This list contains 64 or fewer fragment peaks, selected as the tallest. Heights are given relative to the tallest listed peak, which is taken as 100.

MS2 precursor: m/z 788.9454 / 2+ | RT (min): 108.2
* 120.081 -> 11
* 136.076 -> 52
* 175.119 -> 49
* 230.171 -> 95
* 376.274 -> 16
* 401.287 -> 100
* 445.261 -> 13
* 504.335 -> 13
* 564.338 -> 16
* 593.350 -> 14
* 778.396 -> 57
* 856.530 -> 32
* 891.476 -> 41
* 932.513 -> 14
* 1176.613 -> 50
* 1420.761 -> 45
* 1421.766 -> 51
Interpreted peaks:
y3: 401.287
intact tag: 230.171
b5: 778.396
b9: 1176.613
y1: 175.119
b6: 891.476
y8: 856.530
a3: 564.338
b2: 445.261
imm F: 120.081
Best hit: (+229.16)-SQFEGIVADLIR [very strong, 99%]
Calculated monoisotopic mass: 1575.8823 Da | Error: -3.9 ppm | Share of listed intensity explained: 69% | Cleavages seen: 6 of 11 | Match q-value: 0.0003 | Residues the ladder does not order: S1-Q2, F3-E4, V7-D9

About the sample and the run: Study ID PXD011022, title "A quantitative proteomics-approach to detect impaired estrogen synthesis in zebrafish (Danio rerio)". This sample is of Danio rerio origin. Conditions of this sample: material: liver; time: 21 days exposure. Proteolytic enzyme: trypsin. Run on Q Exactive.